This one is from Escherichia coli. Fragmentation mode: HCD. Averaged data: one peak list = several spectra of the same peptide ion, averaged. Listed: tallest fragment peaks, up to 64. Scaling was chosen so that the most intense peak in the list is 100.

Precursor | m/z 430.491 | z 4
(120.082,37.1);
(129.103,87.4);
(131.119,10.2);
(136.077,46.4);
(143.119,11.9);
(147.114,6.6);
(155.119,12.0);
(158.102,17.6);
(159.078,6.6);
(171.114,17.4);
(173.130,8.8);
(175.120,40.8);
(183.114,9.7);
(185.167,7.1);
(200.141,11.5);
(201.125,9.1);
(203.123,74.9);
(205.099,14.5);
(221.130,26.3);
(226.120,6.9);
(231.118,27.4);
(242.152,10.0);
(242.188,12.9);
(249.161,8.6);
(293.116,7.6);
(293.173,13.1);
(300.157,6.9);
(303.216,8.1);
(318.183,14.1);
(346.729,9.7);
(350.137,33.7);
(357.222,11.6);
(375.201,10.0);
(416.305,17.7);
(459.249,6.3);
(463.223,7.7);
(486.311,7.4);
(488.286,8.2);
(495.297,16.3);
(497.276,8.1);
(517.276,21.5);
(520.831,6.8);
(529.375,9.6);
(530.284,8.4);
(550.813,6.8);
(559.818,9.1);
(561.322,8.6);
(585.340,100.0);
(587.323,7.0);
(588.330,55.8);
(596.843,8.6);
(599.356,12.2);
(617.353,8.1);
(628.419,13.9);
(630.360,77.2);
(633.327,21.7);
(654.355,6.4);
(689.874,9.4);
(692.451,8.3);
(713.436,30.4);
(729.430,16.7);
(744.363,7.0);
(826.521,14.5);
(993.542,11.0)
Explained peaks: 136.077 imm(Y) | 175.120 y1 | 200.141 y3-NH3++ | 242.152 b2 | 303.216 y2 | 346.729 y5++ | 350.137 internal ADY | 416.305 y3 | 463.223 internal ADYL | 497.276 y8++ | 561.322 y9++ | 588.330 y10-NH3++ | 596.843 y10++ | 654.355 y11++ | 689.874 y12++ | 692.451 y5 | 993.542 y8
Sequence: LQVADAKDADYLIKR
Conf.: near certain
PTMs: none
Formula: C76H127N21O24
Monoisotopic mass: 1717.9363 Da
Bond coverage: 10 of 14
Protein: Thiamine-monophosphate kinase (thiL, P0AGG0)
Protein positions: 175-189
Protein's organism: Escherichia coli